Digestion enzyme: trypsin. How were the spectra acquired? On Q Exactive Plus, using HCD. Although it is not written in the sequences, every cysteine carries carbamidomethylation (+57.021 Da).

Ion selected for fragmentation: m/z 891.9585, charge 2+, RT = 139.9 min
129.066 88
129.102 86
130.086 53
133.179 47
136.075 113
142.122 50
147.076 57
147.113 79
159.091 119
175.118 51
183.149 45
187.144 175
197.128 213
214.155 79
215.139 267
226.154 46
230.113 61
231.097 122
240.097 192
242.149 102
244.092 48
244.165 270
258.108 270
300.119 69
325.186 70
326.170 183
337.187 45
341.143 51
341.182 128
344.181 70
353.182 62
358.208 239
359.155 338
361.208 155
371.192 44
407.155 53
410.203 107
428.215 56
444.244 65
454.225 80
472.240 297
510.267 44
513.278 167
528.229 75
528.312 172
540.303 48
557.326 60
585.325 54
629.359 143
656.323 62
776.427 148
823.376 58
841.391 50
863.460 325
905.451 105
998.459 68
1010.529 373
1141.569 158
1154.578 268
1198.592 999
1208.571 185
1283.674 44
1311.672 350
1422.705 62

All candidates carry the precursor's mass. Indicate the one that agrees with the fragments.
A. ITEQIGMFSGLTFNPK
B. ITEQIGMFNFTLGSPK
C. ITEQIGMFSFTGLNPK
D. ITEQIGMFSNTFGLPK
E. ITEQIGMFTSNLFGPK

Option C. Count of matched b and y ions: 13 for A, 11 for B, 15 for C, 12 for D and 11 for E.

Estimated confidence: 0.99
Peak assignments: 147.113: y1 +K | 244.165: y2 +P | 358.208: y3 +N | 528.312: y5 +GL | 629.359: y6 +T | 776.427: y7 +F | 863.460: y8 +S | 1010.529: y9 +F | 1141.569: y10 +M | 1198.592: y11 +G | 1311.672: y12 +I | 215.139: b2 +IT | 344.181: b3 +E | 472.240: b4 +Q | 585.325: b5 +I | 129.102: y1-H2O | 130.086: y1-NH3 | 226.154: y2-H2O | 341.182: y3-NH3 | 1422.705: y13-NH3 | 197.128: b2-H2O | 326.170: b3-H2O | 454.225: b4-H2O | 187.144: a2 | 444.244: a4 | 557.326: a5 | 214.155: internal QI-CO | 230.113: internal EQ-CO | 231.097: internal TE | 240.097: internal EQ-H2O | 242.149: internal QI | 258.108: internal EQ | 325.186: internal LNP | 341.143: internal TEQ-H2O | 353.182: internal EQI-H2O | 359.155: internal TEQ | 371.192: internal EQI | 428.215: internal EQIG